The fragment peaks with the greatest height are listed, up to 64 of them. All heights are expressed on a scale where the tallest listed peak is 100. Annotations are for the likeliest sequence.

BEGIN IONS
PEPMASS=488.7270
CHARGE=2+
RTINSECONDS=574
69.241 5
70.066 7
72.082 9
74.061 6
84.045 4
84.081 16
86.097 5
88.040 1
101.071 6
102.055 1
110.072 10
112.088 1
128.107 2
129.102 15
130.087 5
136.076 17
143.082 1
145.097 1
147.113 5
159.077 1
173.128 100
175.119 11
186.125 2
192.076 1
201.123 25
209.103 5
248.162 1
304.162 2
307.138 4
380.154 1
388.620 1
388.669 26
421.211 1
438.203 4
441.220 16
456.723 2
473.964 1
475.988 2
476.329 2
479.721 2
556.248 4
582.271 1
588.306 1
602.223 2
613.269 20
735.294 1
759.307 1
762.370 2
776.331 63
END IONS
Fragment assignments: 72.08 [imm V] | 74.06 [a1] | 84.05 [imm E-H2O] | 88.04 [imm D] | 102.06 [imm E] | 110.07 [imm H] | 112.09 [imm R-NH3] | 136.08 [imm Y] | 173.13 [a2] | 175.12 [y1] | 201.12 [b2] | 304.16 [y2] | 307.14 [y5++] | 380.15 [y6-NH3++] | 388.67 [y6++] | 421.21 [b4] | 438.20 [y7++] | 441.22 [y3] | 479.72 [p-H2O++] | 556.25 [y4] | 613.27 [y5] | 759.31 [y6-NH3] | 776.33 [y6]
First choice: TVYGDHER [99%]
Modifications: none | Theoretical neutral mass: 975.4410 Da | Precursor error: -1.6 ppm | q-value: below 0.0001 | Protein match: Acetyl-coenzyme A synthetase (acs, A0ABX6EJQ9)

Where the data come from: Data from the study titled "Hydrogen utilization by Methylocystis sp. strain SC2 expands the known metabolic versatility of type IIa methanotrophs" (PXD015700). This one is from Methylocystis hydrogenophila. Sample conditions: strain: SC2; material: cells. For digestion, trypsin was used. These spectra were measured on Q Exactive.